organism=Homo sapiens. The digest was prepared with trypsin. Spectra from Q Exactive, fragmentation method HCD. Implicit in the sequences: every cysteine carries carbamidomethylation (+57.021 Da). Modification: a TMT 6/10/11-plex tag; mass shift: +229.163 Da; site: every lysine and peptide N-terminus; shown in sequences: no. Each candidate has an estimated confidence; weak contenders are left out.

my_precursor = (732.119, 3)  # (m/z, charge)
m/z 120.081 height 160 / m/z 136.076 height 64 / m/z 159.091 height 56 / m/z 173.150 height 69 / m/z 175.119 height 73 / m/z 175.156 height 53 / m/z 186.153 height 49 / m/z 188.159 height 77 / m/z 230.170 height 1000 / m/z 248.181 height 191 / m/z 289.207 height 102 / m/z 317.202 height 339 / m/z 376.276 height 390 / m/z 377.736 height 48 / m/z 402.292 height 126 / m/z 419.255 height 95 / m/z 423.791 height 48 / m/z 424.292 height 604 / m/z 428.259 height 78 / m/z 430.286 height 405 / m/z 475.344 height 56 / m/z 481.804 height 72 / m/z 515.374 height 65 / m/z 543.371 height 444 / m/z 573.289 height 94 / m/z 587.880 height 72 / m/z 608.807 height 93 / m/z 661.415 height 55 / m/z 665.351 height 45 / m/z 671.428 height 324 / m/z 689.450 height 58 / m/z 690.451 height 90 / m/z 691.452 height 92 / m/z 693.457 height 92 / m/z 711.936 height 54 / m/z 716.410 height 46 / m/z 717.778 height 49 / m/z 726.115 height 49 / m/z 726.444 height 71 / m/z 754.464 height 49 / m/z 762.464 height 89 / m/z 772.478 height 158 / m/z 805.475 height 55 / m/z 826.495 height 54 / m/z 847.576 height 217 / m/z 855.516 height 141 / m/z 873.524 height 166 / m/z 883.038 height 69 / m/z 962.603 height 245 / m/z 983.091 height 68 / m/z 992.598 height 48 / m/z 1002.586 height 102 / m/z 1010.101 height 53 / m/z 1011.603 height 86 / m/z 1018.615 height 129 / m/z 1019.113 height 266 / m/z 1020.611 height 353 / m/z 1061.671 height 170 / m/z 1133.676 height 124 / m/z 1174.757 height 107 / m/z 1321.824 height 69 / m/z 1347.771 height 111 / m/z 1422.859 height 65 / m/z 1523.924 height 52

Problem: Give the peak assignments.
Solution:
- Imm-F, 120.081
- whole tag, 230.170
- a(1), 289.207
- b(1), 317.202
- y(1), 376.276
- a(2), 402.292
- y(3)^2, 424.292
- b(2), 430.286
- y(4)^2, 481.804
- a(3), 515.374
- b(3), 543.371
- y(6)^2, 587.880
- y(7)^2, 661.415
- b(4), 671.428
- y(8)^2, 711.936
- prec-H2O^3, 726.115
- prec-NH3^3, 726.444
- b(5)-H2O, 754.464
- y(9)^2, 762.464
- b(5), 772.478
- y(10)^2, 826.495
- y(3), 847.576
- b(6)-H2O, 855.516
- b(6), 873.524
- y(11)^2, 883.038
- y(4), 962.603
- b(7)-H2O, 1002.586
- y(5), 1061.671
- b(8), 1133.676
- y(6), 1174.757
- y(7), 1321.824
- b(10), 1347.771
- y(8), 1422.859
- y(9), 1523.924

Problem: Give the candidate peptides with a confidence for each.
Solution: SLLQTTFLVDNKK
Confidence in the match: 99%

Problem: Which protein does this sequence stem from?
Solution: N-alpha-acetyltransferase 35, NatC auxiliary subunit (NAA35, Q5VZE5), residues 369 to 381.

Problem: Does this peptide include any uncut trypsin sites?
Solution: Missed cleavage count: 1; located after K12.